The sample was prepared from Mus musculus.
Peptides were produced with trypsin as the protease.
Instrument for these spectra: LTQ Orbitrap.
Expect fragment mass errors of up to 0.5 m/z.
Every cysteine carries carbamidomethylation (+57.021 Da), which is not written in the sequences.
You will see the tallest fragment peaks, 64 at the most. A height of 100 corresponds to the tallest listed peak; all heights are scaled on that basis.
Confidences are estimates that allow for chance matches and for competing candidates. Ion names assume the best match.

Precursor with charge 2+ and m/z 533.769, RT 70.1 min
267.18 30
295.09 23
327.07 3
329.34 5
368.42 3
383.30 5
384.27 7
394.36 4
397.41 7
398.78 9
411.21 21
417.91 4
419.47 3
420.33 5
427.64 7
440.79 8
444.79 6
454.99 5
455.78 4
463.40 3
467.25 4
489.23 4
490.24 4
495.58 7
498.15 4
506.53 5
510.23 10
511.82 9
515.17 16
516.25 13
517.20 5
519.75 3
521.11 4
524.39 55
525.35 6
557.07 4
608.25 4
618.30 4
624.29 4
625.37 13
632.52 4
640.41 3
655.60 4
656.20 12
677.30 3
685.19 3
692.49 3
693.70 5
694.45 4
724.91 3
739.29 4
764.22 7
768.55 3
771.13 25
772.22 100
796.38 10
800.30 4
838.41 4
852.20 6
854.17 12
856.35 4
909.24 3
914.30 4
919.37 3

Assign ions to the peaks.
ion	m/z
y2 +NK[+6.0201]	267.18
y4 +GS	411.21
y5 +V	510.23
y6 +D	625.37
y7 +F	772.22
y8 +F	919.37
b2 +FF	295.09
b5 +FDV	656.20
b7 +GS	800.30
b8 +N	914.30
y6-NH3	608.25
precursor-H2O++	524.39

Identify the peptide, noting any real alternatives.
FFFDVGSNK[+6.0201] (confidence 0.99)

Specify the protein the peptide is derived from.
Transcriptional activator protein Pur-alpha (Pura, P42669), residues 230 to 238.

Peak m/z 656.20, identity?
The peak at m/z 656.20 is assigned to b5, which represents the first 5 residues (FFFDV), charge 1+.

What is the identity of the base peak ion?
The peak at m/z 772.22 is y7: the last 7 residues (FDVGSNK), charge 1+.

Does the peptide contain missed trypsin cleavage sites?
Missed cleavages: none.